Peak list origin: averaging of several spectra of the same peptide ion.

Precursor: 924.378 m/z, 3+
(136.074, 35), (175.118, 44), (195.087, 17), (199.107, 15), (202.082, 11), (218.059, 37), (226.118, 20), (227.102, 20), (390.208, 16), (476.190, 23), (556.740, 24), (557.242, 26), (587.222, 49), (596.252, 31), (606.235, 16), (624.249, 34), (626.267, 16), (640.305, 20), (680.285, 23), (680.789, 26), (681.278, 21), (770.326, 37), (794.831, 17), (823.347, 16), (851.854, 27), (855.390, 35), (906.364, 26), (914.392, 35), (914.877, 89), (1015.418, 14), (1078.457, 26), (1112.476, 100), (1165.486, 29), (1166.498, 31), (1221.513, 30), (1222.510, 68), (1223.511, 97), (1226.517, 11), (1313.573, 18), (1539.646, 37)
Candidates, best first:
- GC[+57.0215]VSGGQPSGC[+57.0215]GQPESNPC[+57.0215]SQSYSQR, 0.90
Mods: carbamidomethylation on C2, carbamidomethylation on C11 and carbamidomethylation on C19; Matched intensity: 39%; Cleavages seen: 9 of 25; Order not shown by the fragments: G1-C2, V3-Q13, P14-S16, S20-Q21, S22-Y23, S24-Q25
Assignments:
(136.074, 35) "imm Y", (175.118, 44) "y1", (195.087, 17) "unassigned", (199.107, 15) "unassigned", (202.082, 11) "internal SGG", (218.059, 37) "b2", (226.118, 20) "unassigned", (227.102, 20) "unassigned", (390.208, 16) "y3", (476.190, 23) "unassigned", (556.740, 24) "y9 2+", (557.242, 26) "y9 2+ 13C", (587.222, 49) "internal PSGC[+57.0215]GQ", (596.252, 31) "unassigned", (606.235, 16) "unassigned", (624.249, 34) "unassigned", (626.267, 16) "unassigned", (640.305, 20) "y5", (680.285, 23) "unassigned", (680.789, 26) "unassigned", (681.278, 21) "unassigned", (770.326, 37) "y13 2+", (794.831, 17) "unassigned", (823.347, 16) "unassigned", (851.854, 27) "unassigned", (855.390, 35) "y7", (906.364, 26) "unassigned", (914.392, 35) "unassigned", (914.877, 89) "unassigned", (1015.418, 14) "y8", (1078.457, 26) "unassigned", (1112.476, 100) "y9", (1165.486, 29) "unassigned", (1166.498, 31) "unassigned", (1221.513, 30) "unassigned", (1222.510, 68) "unassigned", (1223.511, 97) "unassigned", (1226.517, 11) "y10", (1313.573, 18) "unassigned", (1539.646, 37) "y13"

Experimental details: Material from Homo sapiens was analysed. Fragmentation type: HCD.